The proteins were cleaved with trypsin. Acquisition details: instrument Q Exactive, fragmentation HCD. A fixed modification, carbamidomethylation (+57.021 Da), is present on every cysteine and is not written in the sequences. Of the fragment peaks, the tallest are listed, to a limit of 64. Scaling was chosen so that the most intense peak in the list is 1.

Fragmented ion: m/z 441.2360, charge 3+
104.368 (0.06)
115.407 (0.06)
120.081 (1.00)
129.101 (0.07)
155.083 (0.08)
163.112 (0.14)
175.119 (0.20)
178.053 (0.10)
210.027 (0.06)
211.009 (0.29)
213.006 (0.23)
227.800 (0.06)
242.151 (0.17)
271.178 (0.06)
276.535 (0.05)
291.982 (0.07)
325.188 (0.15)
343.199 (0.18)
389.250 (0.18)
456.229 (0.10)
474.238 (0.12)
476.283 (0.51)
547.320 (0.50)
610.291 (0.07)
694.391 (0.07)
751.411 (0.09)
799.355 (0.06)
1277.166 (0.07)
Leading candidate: IQTMPGFASTLR
Posterior probability: 0.99
Other possibilities: none
Modifications: none
Calculated mass: 1320.6860 Da
Mass error: +0.1 ppm
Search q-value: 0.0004
Measured neutral mass: 1320.686 Da
Identified fragments:
104.368 (0.06) [unknown]
115.407 (0.06) [unknown]
120.081 (1.00) [immonium F]
129.101 (0.07) [unknown]
155.083 (0.08) [PG internal]
163.112 (0.14) [unknown]
175.119 (0.20) [y(1)]
178.053 (0.10) [unknown]
210.027 (0.06) [unknown]
211.009 (0.29) [unknown]
213.006 (0.23) [unknown]
227.800 (0.06) [unknown]
242.151 (0.17) [b(2)]
271.178 (0.06) [y(2)-NH3]
276.535 (0.05) [unknown]
291.982 (0.07) [unknown]
325.188 (0.15) [b(3)-H2O]
343.199 (0.18) [b(3)]
389.250 (0.18) [y(3)]
456.229 (0.10) [b(4)-H2O]
474.238 (0.12) [b(4)]
476.283 (0.51) [y(4)]
547.320 (0.50) [y(5)]
610.291 (0.07) [unknown]
694.391 (0.07) [y(6)]
751.411 (0.09) [y(7)]
799.355 (0.06) [unknown]
1277.166 (0.07) [unknown]